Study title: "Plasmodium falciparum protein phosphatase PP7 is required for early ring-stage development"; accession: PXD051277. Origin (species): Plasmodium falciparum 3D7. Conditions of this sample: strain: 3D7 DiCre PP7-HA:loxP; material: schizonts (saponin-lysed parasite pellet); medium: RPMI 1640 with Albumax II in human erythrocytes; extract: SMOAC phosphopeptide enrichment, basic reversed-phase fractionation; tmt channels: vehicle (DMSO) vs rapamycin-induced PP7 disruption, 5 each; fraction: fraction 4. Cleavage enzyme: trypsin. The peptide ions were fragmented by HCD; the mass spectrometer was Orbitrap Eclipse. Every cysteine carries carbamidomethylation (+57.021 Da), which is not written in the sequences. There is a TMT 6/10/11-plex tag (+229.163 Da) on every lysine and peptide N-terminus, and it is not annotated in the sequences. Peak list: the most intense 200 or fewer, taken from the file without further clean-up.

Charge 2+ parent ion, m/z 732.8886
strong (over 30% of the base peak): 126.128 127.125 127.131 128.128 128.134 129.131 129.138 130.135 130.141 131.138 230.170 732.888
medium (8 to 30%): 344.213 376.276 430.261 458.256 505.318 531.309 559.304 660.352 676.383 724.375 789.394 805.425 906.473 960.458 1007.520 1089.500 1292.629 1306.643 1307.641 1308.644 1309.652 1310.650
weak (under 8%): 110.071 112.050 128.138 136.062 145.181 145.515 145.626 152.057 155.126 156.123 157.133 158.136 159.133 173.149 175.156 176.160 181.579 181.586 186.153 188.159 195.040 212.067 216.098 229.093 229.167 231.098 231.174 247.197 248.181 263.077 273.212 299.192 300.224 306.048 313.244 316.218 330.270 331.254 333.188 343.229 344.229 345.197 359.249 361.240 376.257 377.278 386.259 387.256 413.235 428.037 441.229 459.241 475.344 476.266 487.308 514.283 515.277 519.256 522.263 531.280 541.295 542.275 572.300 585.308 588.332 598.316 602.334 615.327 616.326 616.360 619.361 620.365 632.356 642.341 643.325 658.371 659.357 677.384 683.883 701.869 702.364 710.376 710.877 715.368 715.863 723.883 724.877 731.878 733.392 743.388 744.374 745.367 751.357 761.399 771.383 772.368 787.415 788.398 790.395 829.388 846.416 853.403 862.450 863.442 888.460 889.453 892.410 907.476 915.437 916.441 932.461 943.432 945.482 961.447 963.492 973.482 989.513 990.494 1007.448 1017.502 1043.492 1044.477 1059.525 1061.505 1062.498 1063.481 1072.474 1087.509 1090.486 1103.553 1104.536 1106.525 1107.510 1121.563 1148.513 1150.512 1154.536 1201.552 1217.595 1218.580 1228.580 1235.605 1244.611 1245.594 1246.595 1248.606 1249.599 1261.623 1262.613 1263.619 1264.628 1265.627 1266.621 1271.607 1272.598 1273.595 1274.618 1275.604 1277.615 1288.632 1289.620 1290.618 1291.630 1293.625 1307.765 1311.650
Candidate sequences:
1. NNTTEGNEK	very strong, 99%
Mods: only the fixed ones; Molecular formula: C54[13C]8H103N15[15N]2O23; Intensity explained: 76%; Bonds covered: 8 of 8; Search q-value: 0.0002; Neutral mass: 1463.763 Da; Residues the ladder does not order: none
What each peak is:
reporter 126.13
reporter 127.13
reporter 127.13
reporter 128.13
reporter 128.13
reporter 128.14
reporter 129.13
reporter 129.14
reporter 130.14
reporter 130.14
reporter 131.14
int NT 216.10
tag ion 230.17
int TE 231.10
tag ion isotope 231.17
a1 316.22
b1 344.21
y1-17 359.25
y1 376.28
y1 isotope 377.28
a2 430.26
b2-17 441.23
b2 458.26
y2-18 487.31
y2 505.32
a3 531.31
b3-18 541.30
b3-17 542.28
b3 559.30
y3-17 602.33
y3 619.36
y3 isotope 620.37
a4 632.36
b4-18 642.34
b4-17 643.33
y4-18 658.37
y4-17 659.36
b4 660.35
y4 676.38
y4 isotope 677.38
precursor-18^2+ 723.88
precursor-17^2+ 724.38
precursor-17^2+ isotope 724.88
precursor^2+ 732.89
precursor^2+ isotope 733.39
a5 761.40
b5-18 771.38
b5-17 772.37
y5-18 787.42
y5-17 788.40
b5 789.39
b5 isotope 790.40
y5 805.43
b6-17 829.39
b6 846.42
y6-18 888.46
y6 906.47
y6 isotope 907.48
a7 932.46
b7-17 943.43
b7 960.46
y7-18 989.51
y7-17 990.49
y7 1007.52
a8 1061.51
b8-17 1072.47
b8 1089.50
y8-18 1103.55
y8-17 1104.54
y8 1121.56